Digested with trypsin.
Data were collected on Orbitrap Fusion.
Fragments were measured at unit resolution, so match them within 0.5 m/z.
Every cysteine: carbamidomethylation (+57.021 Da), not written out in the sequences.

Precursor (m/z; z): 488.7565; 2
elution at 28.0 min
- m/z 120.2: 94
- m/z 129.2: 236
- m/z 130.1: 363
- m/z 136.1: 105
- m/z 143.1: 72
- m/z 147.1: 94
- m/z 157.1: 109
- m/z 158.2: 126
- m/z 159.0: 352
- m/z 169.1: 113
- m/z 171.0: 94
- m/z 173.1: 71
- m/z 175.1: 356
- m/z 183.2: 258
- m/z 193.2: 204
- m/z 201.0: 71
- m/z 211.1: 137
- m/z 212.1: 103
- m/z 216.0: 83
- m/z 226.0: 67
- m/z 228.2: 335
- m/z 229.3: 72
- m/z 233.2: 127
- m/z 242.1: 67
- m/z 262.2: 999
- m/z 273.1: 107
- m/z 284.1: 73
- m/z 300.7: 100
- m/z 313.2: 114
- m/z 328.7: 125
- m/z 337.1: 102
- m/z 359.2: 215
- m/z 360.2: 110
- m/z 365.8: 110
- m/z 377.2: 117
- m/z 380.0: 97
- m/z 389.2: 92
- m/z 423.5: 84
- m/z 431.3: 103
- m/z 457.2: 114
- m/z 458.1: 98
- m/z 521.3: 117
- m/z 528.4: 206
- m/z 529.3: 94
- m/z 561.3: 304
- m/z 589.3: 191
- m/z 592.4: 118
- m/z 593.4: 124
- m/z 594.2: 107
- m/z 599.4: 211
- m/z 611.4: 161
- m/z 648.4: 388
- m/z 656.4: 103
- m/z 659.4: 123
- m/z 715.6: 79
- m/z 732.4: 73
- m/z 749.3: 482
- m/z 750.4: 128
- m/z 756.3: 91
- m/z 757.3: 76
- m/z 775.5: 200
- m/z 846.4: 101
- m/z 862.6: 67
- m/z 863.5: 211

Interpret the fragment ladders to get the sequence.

The neutral mass of the precursor (m/z 488.7565, 2+) is 975.498 Da.

The y-ion series, read from the C-terminus, with a start of 19.018 (water plus a proton):
y1 175.1: +156.1 = R
y2 262.2: +87.1 = S
y3 377.2: +115.0 = D
y5 561.3: +184.1 = tentatively A + L/I, or P + S, order unknown
y6 648.4: +87.1 = S
y7 749.3: +100.9 = T
y8 863.5: +114.2 = N
Intact peptide (MH+) less the final y ion: 113.0 = L/I

These singly charged ions give only part of the sequence: LNTS[184.1 Da]DSR. Read L as L or I.

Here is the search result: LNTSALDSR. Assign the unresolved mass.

Gap 184.1 -> AL (184.121)
Its calculated mass is 975.499 Da, and the precursor gives 975.498.

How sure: high
Assigned peaks: 157.1 -> y1-18 | 158.2 -> y1-17 | 175.1 -> y1 | 211.1 -> b2-17 | 228.2 -> b2 | 262.2 -> y2 | 359.2 -> y3-18 | 377.2 -> y3 | 561.3 -> y5 | 648.4 -> y6 | 732.4 -> y7-17 | 749.3 -> y7 | 750.4 -> y7 iso1 | 846.4 -> y8-17 | 863.5 -> y8